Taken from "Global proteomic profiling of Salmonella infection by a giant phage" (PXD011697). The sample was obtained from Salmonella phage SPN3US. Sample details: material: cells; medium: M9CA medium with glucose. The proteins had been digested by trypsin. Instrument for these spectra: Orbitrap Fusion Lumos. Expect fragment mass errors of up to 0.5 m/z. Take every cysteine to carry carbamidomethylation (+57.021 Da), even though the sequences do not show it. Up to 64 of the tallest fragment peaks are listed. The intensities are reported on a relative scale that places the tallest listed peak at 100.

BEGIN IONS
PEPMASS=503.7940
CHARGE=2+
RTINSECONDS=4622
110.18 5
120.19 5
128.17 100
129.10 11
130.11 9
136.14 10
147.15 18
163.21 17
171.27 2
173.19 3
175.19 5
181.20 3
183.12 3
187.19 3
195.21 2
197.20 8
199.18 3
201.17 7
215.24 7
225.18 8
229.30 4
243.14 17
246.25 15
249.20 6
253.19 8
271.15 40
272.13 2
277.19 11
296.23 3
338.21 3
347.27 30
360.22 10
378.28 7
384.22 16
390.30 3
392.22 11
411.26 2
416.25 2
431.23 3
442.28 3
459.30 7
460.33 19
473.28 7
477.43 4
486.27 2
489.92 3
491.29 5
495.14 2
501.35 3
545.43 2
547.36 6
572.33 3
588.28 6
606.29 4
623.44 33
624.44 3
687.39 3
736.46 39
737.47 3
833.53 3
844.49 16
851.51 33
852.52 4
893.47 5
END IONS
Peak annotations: 147.15 y1 +K, 246.25 y2 +V, 347.27 y3 +T, 460.33 y4 +I, 623.44 y5 +Y, 736.46 y6 +L, 851.51 y7 +D, 271.15 b2 +[Acetyl]-LD, 384.22 b3 +L, 547.36 b4 +Y, 442.28 y4-H2O, 833.53 y7-H2O, 253.19 b2-H2O, 128.17 a1, 243.14 a2, 136.14 imm Y, 624.44 y5 iso1, 737.47 y6 iso1, 852.52 y7 iso1
Proposed peptide: [Acetyl]-LDLYITVK
Reliability: probable
PTMs: acetylation on the N-terminus | Calculated monoisotopic mass: 1005.5746 Da | Precursor error: -1.2 ppm | Cleavages seen: 7 of 7